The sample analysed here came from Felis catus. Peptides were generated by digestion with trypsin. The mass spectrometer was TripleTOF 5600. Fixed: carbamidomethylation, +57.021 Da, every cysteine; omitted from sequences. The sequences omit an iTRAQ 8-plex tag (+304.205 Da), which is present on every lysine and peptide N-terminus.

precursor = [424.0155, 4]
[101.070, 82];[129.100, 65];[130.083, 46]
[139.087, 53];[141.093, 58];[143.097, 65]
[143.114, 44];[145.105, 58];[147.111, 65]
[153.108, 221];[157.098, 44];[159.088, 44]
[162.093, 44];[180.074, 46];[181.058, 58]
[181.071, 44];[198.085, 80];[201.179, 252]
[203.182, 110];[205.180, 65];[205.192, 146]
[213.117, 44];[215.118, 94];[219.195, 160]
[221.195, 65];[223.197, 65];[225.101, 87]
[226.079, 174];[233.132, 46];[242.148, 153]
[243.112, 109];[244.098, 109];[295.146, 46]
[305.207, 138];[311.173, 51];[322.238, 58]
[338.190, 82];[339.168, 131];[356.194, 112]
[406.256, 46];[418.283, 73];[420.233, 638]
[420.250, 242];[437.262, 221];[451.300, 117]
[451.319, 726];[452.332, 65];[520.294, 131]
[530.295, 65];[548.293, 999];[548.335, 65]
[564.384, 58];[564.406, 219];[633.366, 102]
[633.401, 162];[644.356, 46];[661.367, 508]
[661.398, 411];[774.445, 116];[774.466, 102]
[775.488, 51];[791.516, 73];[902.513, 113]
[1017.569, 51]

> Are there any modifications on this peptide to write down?
Negative.

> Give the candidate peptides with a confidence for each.
#1 DQLIQNLLK [secure]

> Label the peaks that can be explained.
{"101.070": "Imm-Q", "305.207": "intact tag", "420.233": "b(1)", "451.319": "y(1)", "520.294": "a(2)", "530.295": "b(2)-H2O", "548.293": "b(2)", "564.406": "y(2)", "644.356": "b(3)-NH3", "661.367": "b(3)", "774.466": "b(4)", "791.516": "y(4)", "902.513": "b(5)"}

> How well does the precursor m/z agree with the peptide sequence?
The calculated m/z comes out at 424.0172, for an error of -3.9 ppm.